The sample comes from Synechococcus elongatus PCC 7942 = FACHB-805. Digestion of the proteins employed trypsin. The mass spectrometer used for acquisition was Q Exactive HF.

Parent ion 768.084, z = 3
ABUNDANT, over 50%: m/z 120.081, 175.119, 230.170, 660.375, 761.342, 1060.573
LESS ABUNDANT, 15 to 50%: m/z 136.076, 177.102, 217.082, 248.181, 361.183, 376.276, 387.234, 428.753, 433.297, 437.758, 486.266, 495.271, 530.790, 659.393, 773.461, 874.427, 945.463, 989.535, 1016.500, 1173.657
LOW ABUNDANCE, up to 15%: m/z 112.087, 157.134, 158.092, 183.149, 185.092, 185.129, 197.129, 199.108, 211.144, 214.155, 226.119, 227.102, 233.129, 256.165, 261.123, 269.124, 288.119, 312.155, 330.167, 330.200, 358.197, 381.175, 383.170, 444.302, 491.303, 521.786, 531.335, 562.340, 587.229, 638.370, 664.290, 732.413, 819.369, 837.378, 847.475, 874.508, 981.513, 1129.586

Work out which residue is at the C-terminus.
Arginine, written R.

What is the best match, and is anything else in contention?
[TMT6plex]-TLSELTDALIAALPSTDADR
ID confidence: 99%
Not ruled out: n/a

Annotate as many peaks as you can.
  761.342 y7
  1060.573 b8
  175.119 y1
  660.375 b4
  230.170 whole tag
  989.535 b7
  361.183 y3
  773.461 b5
  1173.657 b9
  1016.500 y10
  945.463 y9
  874.427 y8
  217.082 internal SE
  185.129 internal AL
  1129.586 y11
  444.302 b2
  183.149 internal LP-CO
  158.092 y1-NH3
  211.144 internal LP
  664.290 y6
  288.119 internal TDA
  531.335 b3
  157.134 internal AL-CO
  874.508 b6
  185.092 internal PS
  256.165 internal IAA
  312.155 internal LSE-H2O
  112.087 Imm-R-NH3
  330.167 internal LSE
  381.175 y7++
  587.229 internal PSTDAD